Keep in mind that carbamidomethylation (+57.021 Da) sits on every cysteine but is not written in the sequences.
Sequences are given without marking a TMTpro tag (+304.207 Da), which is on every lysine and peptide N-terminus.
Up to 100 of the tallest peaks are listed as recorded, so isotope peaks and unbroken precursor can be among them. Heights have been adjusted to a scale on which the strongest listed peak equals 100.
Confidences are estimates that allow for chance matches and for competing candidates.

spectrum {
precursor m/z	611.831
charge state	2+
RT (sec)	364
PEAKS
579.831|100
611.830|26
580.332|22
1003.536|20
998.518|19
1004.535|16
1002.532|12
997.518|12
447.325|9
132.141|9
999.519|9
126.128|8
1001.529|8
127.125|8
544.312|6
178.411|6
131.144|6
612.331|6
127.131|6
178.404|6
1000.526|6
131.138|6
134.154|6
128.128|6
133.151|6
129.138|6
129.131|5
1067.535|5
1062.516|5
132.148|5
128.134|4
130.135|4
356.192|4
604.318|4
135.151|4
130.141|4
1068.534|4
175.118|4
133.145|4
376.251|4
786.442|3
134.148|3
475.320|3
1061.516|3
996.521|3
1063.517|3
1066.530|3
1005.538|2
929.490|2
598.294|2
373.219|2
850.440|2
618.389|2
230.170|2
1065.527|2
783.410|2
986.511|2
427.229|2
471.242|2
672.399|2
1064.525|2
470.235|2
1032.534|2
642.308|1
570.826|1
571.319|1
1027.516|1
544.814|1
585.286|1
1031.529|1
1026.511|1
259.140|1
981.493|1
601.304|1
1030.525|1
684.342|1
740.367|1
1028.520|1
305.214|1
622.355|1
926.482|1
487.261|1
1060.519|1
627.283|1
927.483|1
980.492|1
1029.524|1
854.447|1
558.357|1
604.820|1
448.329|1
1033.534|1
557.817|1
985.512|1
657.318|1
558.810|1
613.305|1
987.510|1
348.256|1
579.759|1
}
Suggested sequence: AVM(+15.99)NNPTR
Estimated confidence: moderate, 65%
Peaks accounted for: 126.128 is reporter; 127.125 is reporter; 127.131 is reporter; 128.128 is reporter; 128.134 is reporter; 129.131 is reporter; 129.138 is reporter; 130.135 is reporter; 130.141 is reporter; 131.138 is reporter; 131.144 is reporter; 132.141 is reporter; 132.148 is reporter; 133.145 is reporter; 133.151 is reporter; 134.148 is reporter; 134.154 is reporter; 135.151 is reporter; 175.118 is y1+; 259.140 is y2-NH3+; 305.214 is whole tag; 348.256 is a1+; 356.192 is y3-NH3+; 373.219 is y3+; 376.251 is b1+; 447.325 is a2+; 448.329 is a2+ M+1; 470.235 is y4-NH3+; 475.320 is b2+; 487.261 is y4+; 558.357 is b3-CH4SO+; 579.831 is parent-CH4SO++; 580.332 is parent-CH4SO++ M+1; 601.304 is y5+; 611.830 is parent++; 612.331 is parent++ M+1; 622.355 is b3+; 672.399 is b4-CH4SO+; 684.342 is y6-CH4SO+; 783.410 is y7-CH4SO+; 786.442 is b5-CH4SO+; 850.440 is b5+; 929.490 is b6-H2O+; 1030.525 is b7-H2O+; 1031.529 is b7-H2O+ M+1

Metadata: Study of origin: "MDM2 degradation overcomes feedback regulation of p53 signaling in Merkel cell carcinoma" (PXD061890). Sampled organism(s): Homo sapiens. Protease for the digest: trypsin. Recorded with HCD fragmentation (instrument: Orbitrap Fusion Lumos).